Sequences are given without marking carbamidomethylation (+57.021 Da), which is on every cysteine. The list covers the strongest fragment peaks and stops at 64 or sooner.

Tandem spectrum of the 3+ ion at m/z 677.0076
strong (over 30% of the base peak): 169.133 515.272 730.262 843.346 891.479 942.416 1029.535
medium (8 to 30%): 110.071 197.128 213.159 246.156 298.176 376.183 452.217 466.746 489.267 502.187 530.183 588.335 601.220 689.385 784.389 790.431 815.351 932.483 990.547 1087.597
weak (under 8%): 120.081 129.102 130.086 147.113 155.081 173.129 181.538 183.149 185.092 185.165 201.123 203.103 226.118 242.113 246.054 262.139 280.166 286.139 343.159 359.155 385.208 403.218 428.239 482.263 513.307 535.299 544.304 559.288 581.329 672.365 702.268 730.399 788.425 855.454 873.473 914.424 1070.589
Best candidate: [Formyl]-GCFHAEIVPVTTTVLNDK
Certainty: 90%
PTMs: formylation on the N-terminus; Monoisotopic mass: 2027.9986 Da; Precursor mass error: +1.2 ppm; Backbone bonds with an ion: 15 of 17; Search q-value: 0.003; Organism: Mus musculus; Observed mass: 2028.001 Da; Order taken from the database: G1-C2, F3-H4
Fragment ions:
- 110.071: Imm-H
- 120.081: Imm-F
- 129.102: y1-H2O
- 130.086: y1-NH3
- 147.113: y1
- 169.133: VP-CO internal
- 173.129: VT-CO internal
- 185.092: TT-H2O internal
- 185.165: IV-CO internal
- 197.128: VP internal
- 201.123: VT internal
- 203.103: TT internal
- 213.159: IV internal
- 246.054: b2
- 262.139: y2
- 280.166: PVT-H2O internal
- 298.176: PVT internal
- 343.159: LND internal
- 359.155: y3-NH3
- 376.183: y3
- 403.218: VTTT internal
- 489.267: y4
- 502.187: a4
- 530.183: b4
- 535.299: y10-H2O(2+)
- 544.304: y10(2+)
- 588.335: y5
- 601.220: b5
- 689.385: y6
- 702.268: a6
- 730.262: b6
- 790.431: y7
- 815.351: a7
- 843.346: b7
- 873.473: y8-H2O
- 891.479: y8
- 914.424: a8
- 942.416: b8
- 990.547: y9
- 1087.597: y10

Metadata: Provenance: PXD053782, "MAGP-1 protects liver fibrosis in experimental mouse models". The analysed material came from Mus musculus. The peptides result from digestion with trypsin. Spectra from LTQ Orbitrap Elite, fragmentation method HCD.